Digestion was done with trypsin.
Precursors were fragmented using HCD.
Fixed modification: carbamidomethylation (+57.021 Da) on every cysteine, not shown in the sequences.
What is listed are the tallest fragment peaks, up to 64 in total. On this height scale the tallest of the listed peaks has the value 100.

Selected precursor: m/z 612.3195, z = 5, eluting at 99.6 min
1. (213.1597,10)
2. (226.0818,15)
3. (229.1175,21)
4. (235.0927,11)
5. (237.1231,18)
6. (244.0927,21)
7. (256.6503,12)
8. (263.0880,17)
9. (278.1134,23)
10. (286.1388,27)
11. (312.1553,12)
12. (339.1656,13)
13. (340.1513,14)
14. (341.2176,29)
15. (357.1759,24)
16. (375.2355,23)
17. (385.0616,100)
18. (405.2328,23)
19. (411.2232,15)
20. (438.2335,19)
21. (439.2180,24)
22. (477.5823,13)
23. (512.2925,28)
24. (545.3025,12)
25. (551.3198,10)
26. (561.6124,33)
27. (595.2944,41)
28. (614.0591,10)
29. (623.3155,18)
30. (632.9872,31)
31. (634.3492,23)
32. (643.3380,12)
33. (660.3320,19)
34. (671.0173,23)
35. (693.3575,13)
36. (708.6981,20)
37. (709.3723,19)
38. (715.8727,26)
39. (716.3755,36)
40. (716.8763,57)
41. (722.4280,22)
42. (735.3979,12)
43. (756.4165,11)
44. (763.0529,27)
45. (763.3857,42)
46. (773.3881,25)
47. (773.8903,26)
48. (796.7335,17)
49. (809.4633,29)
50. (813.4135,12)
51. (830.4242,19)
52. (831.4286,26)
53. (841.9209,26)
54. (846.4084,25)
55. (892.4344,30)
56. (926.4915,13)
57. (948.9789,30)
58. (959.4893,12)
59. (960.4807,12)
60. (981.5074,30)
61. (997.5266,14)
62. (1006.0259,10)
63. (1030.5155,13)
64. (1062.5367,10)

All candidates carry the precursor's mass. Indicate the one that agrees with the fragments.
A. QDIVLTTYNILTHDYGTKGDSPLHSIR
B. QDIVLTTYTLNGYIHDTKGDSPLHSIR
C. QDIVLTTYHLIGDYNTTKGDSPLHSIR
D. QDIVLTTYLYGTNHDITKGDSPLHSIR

Best fit: A
b and y ion matches: 24 for A, 14 for B, 15 for C and 15 for D.

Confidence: 0.99
Labelled peaks: 213.1597 (internal IV); 226.0818 (b2-H2O); 229.1175 (internal DI); 244.0927 (b2); 256.6503 (y4(2+)); 278.1134 (internal YN); 339.1656 (b3-H2O); 340.1513 (b3-NH3); 341.2176 (internal NIL); 357.1759 (b3); 375.2355 (y3); 405.2328 (y7(2+)); 438.2335 (b4-H2O); 439.2180 (b4-NH3); 477.5823 (y13(3+)); 512.2925 (y4); 551.3198 (b5-H2O); 561.6124 (y15(3+)); 595.2944 (y16(3+)); 632.9872 (y17(3+)); 634.3492 (y12(2+)); 708.6981 (y19(3+)); 715.8727 (y13(2+)); 716.3755 (y13(2+) M+1); 716.8763 (y13(2+) M+2); 722.4280 (y6); 763.0529 (y20(3+)); 763.3857 (y20(3+) M+1); 773.3881 (y14(2+)); 773.8903 (y14(2+) M+1); 796.7335 (y21(3+)); 809.4633 (y7); 830.4242 (y22(3+)); 841.9209 (y15(2+)); 892.4344 (y16(2+)); 948.9789 (y17(2+)); 981.5074 (y9); 1030.5155 (b9-H2O); 1062.5367 (y19(2+))